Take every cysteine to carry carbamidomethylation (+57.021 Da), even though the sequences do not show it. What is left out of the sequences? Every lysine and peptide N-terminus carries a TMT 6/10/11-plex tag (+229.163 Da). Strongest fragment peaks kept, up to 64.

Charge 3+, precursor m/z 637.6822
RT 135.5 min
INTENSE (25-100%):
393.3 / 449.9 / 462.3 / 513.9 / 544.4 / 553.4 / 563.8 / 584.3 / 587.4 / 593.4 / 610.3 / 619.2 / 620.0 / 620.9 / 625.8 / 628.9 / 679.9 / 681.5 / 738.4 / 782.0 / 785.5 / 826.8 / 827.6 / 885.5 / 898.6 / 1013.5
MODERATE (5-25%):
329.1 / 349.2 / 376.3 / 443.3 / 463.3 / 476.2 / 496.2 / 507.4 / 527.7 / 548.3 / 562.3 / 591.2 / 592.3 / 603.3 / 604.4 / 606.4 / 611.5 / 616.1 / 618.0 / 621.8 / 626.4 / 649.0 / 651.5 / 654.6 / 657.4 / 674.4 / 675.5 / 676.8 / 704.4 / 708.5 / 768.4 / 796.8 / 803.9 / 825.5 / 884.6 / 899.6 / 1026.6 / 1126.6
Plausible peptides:
* VSQLQIQFQGGFSSR (99%)
Modifications: only the fixed ones | Formula: C82[13C]4H136N23[15N]O25 | Precursor mass error: +1.8 ppm | From protein: Nuclear receptor 2C2-associated protein (NR2C2AP, Q86WQ0) | Protein's organism: Homo sapiens | Residues the ladder does not order: V1-Q3, S14-R15
Ion assignments:
  349.2 y3
  443.3 y8^2
  496.2 y4
  507.4 y9^2
  513.9 b7^2
  544.4 b3
  553.4 y5
  563.8 y10^2
  587.4 b8^2
  593.4 y6-NH3
  610.3 y6
  611.5 y6 13C
  651.5 b9^2
  657.4 b4
  679.9 b10^2
  708.5 b11^2
  738.4 y7
  782.0 b12^2
  785.5 b5
  825.5 b13^2
  885.5 y8
  898.6 b6
  899.6 b6 13C
  1013.5 y9
  1026.6 b7
  1126.6 y10

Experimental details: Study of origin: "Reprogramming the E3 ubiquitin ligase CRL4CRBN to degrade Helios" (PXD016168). organism=Homo sapiens. Experimental condition: run type: fraction series; strain: Jurkat; material: cells; health: T-cell acute lymphoblastic leukemia cell line; time: 4 hours; tmt channels: vehicle (DMSO) x3, ALV1 1 µM, ALV2 1 µM; fraction: 7. Digestion enzyme: trypsin. Run on Orbitrap Fusion Lumos, fragmented with CID. Expect fragment mass errors of up to 0.5 m/z.